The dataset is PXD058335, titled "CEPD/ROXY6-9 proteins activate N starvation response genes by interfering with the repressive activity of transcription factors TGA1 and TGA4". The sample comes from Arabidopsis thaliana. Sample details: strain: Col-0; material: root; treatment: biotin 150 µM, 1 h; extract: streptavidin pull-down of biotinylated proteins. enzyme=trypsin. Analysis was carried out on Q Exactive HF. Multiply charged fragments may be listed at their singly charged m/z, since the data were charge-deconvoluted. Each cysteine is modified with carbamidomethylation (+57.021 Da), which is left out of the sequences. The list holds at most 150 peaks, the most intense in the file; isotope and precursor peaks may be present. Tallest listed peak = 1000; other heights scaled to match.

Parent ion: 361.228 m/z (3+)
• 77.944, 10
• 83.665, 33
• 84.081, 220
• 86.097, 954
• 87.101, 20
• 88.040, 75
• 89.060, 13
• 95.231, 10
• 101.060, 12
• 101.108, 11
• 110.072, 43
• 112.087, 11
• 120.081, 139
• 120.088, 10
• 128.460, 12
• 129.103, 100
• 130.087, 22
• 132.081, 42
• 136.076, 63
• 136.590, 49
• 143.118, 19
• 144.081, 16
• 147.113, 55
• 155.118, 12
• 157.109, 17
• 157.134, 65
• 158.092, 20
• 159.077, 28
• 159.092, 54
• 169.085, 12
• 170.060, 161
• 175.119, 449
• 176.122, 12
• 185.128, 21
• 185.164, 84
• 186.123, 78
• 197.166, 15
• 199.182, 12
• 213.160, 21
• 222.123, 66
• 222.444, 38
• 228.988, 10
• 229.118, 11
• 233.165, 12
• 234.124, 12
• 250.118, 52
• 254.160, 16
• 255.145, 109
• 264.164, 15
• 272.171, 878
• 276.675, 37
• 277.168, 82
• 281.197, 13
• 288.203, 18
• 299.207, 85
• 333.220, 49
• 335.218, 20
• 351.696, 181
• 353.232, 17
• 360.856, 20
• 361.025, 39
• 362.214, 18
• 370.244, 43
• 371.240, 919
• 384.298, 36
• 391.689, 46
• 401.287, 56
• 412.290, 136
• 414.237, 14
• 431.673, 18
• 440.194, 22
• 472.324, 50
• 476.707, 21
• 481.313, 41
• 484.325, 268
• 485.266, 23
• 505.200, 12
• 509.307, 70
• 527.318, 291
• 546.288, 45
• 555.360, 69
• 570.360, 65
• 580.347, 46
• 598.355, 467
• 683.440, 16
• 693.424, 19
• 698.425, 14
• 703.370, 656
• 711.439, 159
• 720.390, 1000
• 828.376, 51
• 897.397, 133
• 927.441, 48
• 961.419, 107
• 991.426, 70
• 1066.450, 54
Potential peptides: {"KGLLDAIVPR": 0.99}
Modified residues: none | Chemical formula: C49H88N14O13 | Matched intensity: 59% | Cleavages seen: 8 of 9 | From protein: Acetyl-coenzyme A carboxylase carboxyl transferase subunit beta, chloroplastic (accD, P56765) | Taxon: Arabidopsis thaliana | Measured neutral mass: 1080.662 Da | Residues whose order the peaks leave open: K1-G2
Labelled peaks:
84.081	immonium K-NH3
86.097	immonium L/I
87.101	immonium L/I isotope
88.040	immonium D
101.108	a1
112.087	immonium R-NH3
136.590	y2++
157.109	y1-H2O
157.134	internal-AI-CO
158.092	y1-NH3
175.119	y1
176.122	y1 isotope
185.128	internal-AI
185.164	internal-IV-CO
186.123	b2
213.160	internal-IV
229.118	internal-LD
254.160	y2-H2O
255.145	y2-NH3
264.164	b5++
272.171	y2
281.197	b3-H2O
299.207	b3
353.232	y3-H2O
371.240	y3
384.298	a4
412.290	b4
484.325	y4
509.307	b5-H2O
527.318	b5
555.360	y5
570.360	a6
580.347	b6-H2O
598.355	b6
683.440	a7
693.424	b7-H2O
711.439	b7